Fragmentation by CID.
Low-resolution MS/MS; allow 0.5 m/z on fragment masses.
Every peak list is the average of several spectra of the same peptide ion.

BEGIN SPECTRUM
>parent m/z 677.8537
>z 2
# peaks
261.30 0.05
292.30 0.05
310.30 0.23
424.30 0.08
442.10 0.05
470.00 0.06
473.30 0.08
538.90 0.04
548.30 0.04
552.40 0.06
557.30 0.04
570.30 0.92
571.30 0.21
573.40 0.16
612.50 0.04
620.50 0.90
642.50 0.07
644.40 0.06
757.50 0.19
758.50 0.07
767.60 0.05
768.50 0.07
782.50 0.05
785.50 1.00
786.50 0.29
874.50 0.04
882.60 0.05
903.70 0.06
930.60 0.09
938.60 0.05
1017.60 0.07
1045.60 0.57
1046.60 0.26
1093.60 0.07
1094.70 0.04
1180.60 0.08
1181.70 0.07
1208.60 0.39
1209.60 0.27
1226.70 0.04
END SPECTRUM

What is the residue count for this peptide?
It has 11 residues.

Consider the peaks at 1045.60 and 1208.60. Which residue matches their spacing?
The gap amounts to 163.00; the matching residue is tyrosine (Y) at residue mass 163.06.

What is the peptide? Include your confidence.
DTAERVLPYYK
ID confidence: almost certain, 99%

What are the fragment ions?
ion	m/z
y2-H2O	292.30
y2	310.30
y7++	470.00
y3	473.30
y4-H2O	552.40
y4	570.30
y4 iso1	571.30
b5	573.40
y10++	620.50
a6	644.40
a7	757.50
b7-H2O	767.60
b7-NH3	768.50
y6	782.50
b7	785.50
b7 iso1	786.50
b8	882.60
y7	938.60
a9	1017.60
b9	1045.60
b9 iso1	1046.60
a10	1180.60
b10	1208.60
b10 iso1	1209.60